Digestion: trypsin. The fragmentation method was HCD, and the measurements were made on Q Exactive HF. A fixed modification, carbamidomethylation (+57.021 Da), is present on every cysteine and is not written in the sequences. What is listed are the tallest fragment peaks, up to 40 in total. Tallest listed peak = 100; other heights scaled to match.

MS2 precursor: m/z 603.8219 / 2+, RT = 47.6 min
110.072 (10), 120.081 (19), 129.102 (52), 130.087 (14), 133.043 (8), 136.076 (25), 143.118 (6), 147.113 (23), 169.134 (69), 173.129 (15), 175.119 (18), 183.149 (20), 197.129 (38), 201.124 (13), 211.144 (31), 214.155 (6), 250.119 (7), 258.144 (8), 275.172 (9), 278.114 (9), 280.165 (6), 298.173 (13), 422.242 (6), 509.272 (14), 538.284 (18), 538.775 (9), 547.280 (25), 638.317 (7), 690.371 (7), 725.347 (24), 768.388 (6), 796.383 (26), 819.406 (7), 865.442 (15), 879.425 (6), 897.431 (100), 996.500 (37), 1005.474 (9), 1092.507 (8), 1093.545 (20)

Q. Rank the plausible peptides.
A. IPVTASESFQK - 0.99

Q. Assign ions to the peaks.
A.
mz,ion
120.081,imm. F
129.102,y(1)-18
130.087,y(1)-17
147.113,y(1)
169.134,int PV-28
183.149,a(2)
197.129,int PV
211.144,b(2)
258.144,y(2)-17
275.172,y(2)
422.242,y(3)
509.272,y(4)
547.280,y(10)^2
638.317,y(5)
725.347,y(6)
796.383,y(7)
879.425,y(8)-18
897.431,y(8)
996.500,y(9)
1093.545,y(10)
Likely also present: LSDAETDDVLK (2+, m/z 603.30): b(2) 201.124, y(6) 690.371, y(7) 819.406, y(9) 1005.474, y(10) 1092.507